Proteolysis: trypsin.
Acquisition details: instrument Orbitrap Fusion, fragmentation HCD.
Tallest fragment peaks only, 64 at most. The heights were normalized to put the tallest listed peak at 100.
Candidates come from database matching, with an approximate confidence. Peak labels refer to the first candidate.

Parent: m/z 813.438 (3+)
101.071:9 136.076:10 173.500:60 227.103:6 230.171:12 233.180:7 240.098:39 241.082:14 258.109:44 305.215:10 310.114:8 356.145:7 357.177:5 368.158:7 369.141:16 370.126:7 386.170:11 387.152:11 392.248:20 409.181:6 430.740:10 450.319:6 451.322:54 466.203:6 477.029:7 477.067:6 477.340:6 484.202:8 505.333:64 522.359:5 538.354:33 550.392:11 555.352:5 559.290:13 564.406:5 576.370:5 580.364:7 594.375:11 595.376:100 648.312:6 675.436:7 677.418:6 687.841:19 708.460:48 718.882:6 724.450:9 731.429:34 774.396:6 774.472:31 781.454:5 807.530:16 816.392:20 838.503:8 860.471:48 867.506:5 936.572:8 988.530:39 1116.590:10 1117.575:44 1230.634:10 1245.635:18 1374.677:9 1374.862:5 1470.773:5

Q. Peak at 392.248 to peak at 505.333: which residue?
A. A residue mass of 113.084, that of leucine or isoleucine (L/I), matches the observed gap of 113.085.

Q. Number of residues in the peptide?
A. Residue count: 16.

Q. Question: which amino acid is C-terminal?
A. Residue: lysine (K).

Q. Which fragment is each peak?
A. y1 +K(tmtpro) at 451.322; y2 +S at 538.354; y3 +G at 595.376; y4 +I at 708.460; y5 +V at 807.530; y6 +E at 936.572; b1 +(tmtpro)-S at 392.248; b2 +L at 505.333; b4 +PE at 731.429; b5 +E at 860.471; b6 +Q at 988.530; b7 +E at 1117.575; b8 +Q at 1245.635; b9 +E at 1374.677; a2 at 477.340; PE internal at 227.103; EQ-H2O internal at 240.098; EQ internal at 258.109; PEE internal at 356.145; QEV internal at 357.177; QEQ-H2O internal at 368.158; EEQ-H2O internal at 369.141; QEQ internal at 386.170; EEQ internal at 387.152; imm Q at 101.071; cleaved tag at 305.215

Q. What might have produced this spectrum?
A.
- (tmtpro)-SLPEEQEQEQEVIGSK(tmtpro), 0.99

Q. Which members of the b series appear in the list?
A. b1, b2, b4, b5, b6, b7, b8 and b9.